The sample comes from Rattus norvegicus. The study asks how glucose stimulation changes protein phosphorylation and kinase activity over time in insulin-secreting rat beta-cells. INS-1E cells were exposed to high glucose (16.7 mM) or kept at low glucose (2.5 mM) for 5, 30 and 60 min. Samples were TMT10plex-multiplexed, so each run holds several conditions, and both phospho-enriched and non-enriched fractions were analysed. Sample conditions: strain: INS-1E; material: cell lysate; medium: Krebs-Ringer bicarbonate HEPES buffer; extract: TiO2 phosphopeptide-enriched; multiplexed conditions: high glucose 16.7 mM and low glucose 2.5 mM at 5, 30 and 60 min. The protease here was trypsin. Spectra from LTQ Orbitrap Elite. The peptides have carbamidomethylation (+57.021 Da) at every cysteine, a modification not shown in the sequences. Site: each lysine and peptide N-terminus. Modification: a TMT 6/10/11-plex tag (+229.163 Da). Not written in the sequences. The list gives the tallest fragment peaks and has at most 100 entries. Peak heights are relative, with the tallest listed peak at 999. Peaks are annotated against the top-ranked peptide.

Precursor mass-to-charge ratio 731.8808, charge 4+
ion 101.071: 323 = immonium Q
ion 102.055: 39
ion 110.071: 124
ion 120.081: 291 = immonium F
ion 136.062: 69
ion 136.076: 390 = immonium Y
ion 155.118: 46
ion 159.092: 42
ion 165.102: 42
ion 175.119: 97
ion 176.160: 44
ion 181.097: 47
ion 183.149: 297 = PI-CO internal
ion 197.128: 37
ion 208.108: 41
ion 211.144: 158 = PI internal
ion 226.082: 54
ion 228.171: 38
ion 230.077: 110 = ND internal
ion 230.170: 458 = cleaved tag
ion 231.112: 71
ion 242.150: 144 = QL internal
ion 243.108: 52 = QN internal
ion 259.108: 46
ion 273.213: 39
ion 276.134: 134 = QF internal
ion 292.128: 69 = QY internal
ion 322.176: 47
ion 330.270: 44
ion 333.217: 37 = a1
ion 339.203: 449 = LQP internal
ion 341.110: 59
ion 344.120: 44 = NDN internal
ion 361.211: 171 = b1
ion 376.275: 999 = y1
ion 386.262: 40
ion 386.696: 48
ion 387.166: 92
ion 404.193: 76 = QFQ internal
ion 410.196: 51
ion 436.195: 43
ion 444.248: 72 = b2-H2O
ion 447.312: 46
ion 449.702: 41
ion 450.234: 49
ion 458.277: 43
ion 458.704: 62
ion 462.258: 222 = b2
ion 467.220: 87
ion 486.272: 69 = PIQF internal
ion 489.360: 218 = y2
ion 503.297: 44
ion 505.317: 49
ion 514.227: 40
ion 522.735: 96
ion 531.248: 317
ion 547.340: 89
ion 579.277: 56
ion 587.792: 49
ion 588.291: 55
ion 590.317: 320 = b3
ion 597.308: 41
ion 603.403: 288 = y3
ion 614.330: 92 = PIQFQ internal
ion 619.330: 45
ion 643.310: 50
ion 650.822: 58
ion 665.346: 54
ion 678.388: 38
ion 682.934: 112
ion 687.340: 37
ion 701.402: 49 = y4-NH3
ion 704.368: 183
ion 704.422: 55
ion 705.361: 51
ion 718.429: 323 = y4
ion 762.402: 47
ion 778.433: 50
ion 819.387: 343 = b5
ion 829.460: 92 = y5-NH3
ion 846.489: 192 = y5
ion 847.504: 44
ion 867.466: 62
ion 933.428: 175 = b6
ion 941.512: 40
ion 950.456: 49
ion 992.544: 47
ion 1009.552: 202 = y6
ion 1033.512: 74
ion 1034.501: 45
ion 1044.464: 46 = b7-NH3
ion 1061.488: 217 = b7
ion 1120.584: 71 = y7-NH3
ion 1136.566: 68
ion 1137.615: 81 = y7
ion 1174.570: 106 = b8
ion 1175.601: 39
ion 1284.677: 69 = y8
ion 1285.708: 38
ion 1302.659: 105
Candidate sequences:
1) MTQNDNQLQPIQFQYQDNIK	almost certain
Chemical formula: C122[13C]8H204N32[15N]2O40S
Calculated monoisotopic mass: 2923.4904 Da
Precursor mass error: +1.3 ppm
Share of listed intensity explained: 66%
Bond coverage: 15 of 19
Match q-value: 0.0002
Species: Rattus norvegicus
Order taken from the database: N4-D5, Q9-Q12